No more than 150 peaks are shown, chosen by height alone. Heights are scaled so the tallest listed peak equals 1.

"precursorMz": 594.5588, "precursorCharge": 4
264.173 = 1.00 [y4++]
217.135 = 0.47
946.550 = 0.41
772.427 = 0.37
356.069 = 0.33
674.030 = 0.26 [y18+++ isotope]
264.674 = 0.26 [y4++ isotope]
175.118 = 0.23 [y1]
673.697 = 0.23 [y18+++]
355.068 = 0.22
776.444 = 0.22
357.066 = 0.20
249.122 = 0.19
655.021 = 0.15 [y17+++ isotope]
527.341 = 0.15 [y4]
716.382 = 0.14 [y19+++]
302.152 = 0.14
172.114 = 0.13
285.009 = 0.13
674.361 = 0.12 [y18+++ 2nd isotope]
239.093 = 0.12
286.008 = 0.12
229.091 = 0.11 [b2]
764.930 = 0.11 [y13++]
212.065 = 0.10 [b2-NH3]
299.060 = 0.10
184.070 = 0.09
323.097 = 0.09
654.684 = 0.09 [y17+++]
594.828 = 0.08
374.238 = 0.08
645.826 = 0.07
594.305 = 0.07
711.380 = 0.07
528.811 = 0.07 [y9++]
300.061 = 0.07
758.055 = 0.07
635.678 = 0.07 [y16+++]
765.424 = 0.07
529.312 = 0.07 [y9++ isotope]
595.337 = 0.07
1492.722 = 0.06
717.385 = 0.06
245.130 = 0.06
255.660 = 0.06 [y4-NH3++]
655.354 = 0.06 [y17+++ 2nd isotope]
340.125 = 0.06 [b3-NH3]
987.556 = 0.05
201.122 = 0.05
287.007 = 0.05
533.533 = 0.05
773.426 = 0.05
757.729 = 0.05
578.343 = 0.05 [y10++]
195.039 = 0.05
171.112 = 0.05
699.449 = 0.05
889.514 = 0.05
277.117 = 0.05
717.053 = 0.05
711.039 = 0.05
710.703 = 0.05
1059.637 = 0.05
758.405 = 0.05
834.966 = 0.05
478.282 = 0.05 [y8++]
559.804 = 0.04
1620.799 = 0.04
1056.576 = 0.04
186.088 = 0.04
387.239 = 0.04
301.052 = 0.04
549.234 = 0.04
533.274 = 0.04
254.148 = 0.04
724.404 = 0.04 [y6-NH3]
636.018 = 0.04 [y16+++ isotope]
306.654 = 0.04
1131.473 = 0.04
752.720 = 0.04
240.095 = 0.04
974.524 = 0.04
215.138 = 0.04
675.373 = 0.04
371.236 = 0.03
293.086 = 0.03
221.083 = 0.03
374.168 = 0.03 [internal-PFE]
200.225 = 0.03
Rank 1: NNQGGGYRPFEVTTIVDPVRR, probability 99%
Modifications: none | Chemical formula: C103H163N33O32 | Error: -3.4 ppm | Cleavages seen: 10 of 20 | Protein: Fibronectin type-III domain-containing protein (NITMOv2_3374, A0A0K2GFN6) | Position in protein: 233-253 | Taxon: Nitrospira moscoviensis

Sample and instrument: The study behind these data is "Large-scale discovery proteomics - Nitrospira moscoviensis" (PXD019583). Origin (species): Nitrospira moscoviensis. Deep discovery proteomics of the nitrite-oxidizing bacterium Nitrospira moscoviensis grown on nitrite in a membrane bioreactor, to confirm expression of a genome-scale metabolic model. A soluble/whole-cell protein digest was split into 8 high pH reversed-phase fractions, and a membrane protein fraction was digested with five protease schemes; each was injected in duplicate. The sample: run type: fraction series; strain: M-1; genome: NZ_CP011801.1; material: cells; medium: NOB mineral salts medium with nitrite; setting: membrane bioreactor, steady state; extract: soluble protein fraction, high pH reversed-phase fractionated; fraction: high pH fraction 8. The digest was prepared with trypsin. Spectrometer: Q Exactive.